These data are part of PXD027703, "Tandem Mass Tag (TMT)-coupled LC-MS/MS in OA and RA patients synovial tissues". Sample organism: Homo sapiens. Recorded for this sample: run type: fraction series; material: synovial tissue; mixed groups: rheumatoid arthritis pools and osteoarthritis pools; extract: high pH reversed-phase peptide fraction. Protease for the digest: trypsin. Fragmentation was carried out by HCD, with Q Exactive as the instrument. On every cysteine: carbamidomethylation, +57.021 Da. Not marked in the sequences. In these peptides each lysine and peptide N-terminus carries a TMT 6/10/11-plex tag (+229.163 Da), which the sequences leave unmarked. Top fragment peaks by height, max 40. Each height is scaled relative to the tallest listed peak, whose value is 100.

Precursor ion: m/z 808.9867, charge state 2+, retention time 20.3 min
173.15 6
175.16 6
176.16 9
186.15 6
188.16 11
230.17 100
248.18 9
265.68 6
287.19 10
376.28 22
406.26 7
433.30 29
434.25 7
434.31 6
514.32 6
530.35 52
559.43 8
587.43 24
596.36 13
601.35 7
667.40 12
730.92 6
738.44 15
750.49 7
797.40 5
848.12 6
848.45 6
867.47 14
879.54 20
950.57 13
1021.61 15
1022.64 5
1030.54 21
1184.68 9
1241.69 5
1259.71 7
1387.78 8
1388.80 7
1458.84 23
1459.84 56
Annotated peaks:
- 230.17: cleaved tag
- 376.28: y(1)
- 433.30: y(2)
- 559.43: a(1)
- 587.43: b(1)
- 596.36: y(3)
- 667.40: y(4)
- 738.44: y(5)
- 750.49: b(2)
- 867.47: y(6)
- 879.54: b(3)
- 950.57: b(4)
- 1021.61: b(5)
- 1030.54: y(7)
- 1184.68: b(6)
- 1241.69: b(7)
Proposed sequence: KYEAAYGK
Certainty: secure
Mods: only the fixed ones; Molecular formula: C67[13C]12H124N13[15N]3O19; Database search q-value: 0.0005; Taxon: Homo sapiens; Precursor neutral mass: 1615.959 Da; Order not shown by the fragments: none